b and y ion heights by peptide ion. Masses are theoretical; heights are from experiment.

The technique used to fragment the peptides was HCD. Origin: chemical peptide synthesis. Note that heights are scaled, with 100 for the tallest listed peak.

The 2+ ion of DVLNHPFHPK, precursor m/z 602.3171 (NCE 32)
147.113 10 y1
215.103 39 b2
244.166 100 y2
313.176 1 y5 2+
328.187 11 b3
381.224 16 y3
381.706 12 y6 2+
438.727 14 y7 2+
442.230 6 b4
480.738 5 b8 2+
495.269 25 y8 2+
528.293 7 y4
529.264 1 b9 2+
544.804 11 y9 2+
579.289 32 b5
625.346 75 y5
676.341 2 b6
762.405 17 y6
823.410 10 b7
876.448 25 y7
960.469 38 b8
989.532 16 y8

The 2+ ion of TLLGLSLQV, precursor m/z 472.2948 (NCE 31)
118.086 100 y1
215.139 22 b2
246.145 25 y2
328.223 8 b3
446.261 10 y4
585.361 13 b6
698.445 45 b7
826.503 29 b8

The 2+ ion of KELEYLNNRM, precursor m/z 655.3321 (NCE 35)
150.058 2 y1
258.145 36 b2
306.159 8 y2
371.229 25 b3
420.202 15 y3
500.271 11 b4
534.245 52 y4
580.807 6 b9 2+
647.329 76 y5
663.335 6 b5
776.419 2 b6
810.393 100 y6
890.462 2 b7
939.435 71 y7
1004.505 2 b8
1052.519 99 y8
1181.562 54 y9

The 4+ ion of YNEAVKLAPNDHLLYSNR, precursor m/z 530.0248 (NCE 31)
175.119 5 y1
278.114 17 b2
376.194 10 y3
407.156 5 b3
410.207 10 y10 3+
451.558 1 b12 3+
451.746 8 y7 2+
478.193 5 b4
489.253 1 b13 3+
509.259 5 y8 2+
514.279 11 y13 3+
539.257 31 y4
547.302 4 y14 3+
566.281 8 y9 2+
570.981 15 y15 3+
577.262 8 b5
581.302 6 b15 3+
610.312 1 b16 3+
613.995 37 y16 3+
614.807 99 y10 2+
650.326 40 y11 2+
652.010 54 y17 3+
652.341 100 y5
676.833 4 b12 2+
705.357 2 b6
706.868 26 y12 2+
765.425 20 y6
770.915 24 y13 2+
818.441 6 b7
820.449 6 y14 2+
855.968 3 y15 2+
889.478 2 b8
902.484 6 y7
1017.511 3 y8
1215.600 2 b11
1228.607 4 y10
1299.644 1 y11